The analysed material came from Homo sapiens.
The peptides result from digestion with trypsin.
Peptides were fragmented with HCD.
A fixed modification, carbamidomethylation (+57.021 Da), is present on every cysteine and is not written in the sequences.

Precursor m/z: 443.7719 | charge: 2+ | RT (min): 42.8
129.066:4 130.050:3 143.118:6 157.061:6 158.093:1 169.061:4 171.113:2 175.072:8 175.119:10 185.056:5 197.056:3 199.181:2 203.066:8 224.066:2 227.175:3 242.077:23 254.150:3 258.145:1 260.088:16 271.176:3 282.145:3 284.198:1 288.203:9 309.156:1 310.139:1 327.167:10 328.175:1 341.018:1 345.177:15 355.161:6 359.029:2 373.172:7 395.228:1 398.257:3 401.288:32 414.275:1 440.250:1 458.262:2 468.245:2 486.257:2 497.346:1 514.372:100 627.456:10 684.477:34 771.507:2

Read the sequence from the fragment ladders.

A neutral mass of 885.529 Da follows from the precursor at m/z 443.7719 with charge 2+.

y ladder from the C-terminus, baseline water + proton = 19.018:
y1 175.119: +156.101 = R
y2 288.203: +113.084 = L/I
y3 401.288: +113.085 = L/I
y4 514.372: +113.084 = L/I
y5 627.456: +113.084 = L/I
y6 684.477: +57.021 = G
y7 771.507: +87.030 = S
From the final y ion to the full peptide (MH+): 115.03 = a mass that would fit D

b series | from N-terminus | start H+ (1.007):
b2 203.066: +202.059 = a gap, perhaps A + M, or D + S
b3 260.088: +57.022 = G
b4 373.172: +113.084 = L/I
b5 486.257: +113.085 = L/I
What is left from the last b ion to MH+ less water: 382.27 = an open gap

What the steps support is [115.03]SGLLLLR; they leave the rest open. Each L may be isoleucine.

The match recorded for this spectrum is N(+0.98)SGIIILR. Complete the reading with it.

The gap of 115.03 is N(+0.98), calculated 115.027.
The whole peptide comes to 885.528 Da, against 885.529 measured.

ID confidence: 99%
Peak annotations: 175.119 [y1]; 288.203 [y2]; 401.288 [y3]; 514.372 [y4]; 627.456 [y5]; 684.477 [y6]; 771.507 [y7]; 203.066 [b2]; 260.088 [b3]; 373.172 [b4]; 486.257 [b5]; 158.093 [y1-17]; 271.176 [y2-17]; 497.346 [y4-17]; 185.056 [b2-18]; 242.077 [b3-18]; 355.161 [b4-18]; 468.245 [b5-18]; 175.072 [a2]; 345.177 [a4]; 458.262 [a5]; 143.118 [int(GI-28)]; 171.113 [int(GI)]; 199.181 [int(II-28)]; 227.175 [int(II)]; 258.145 [int(SGI)]; 284.198 [int(GII)]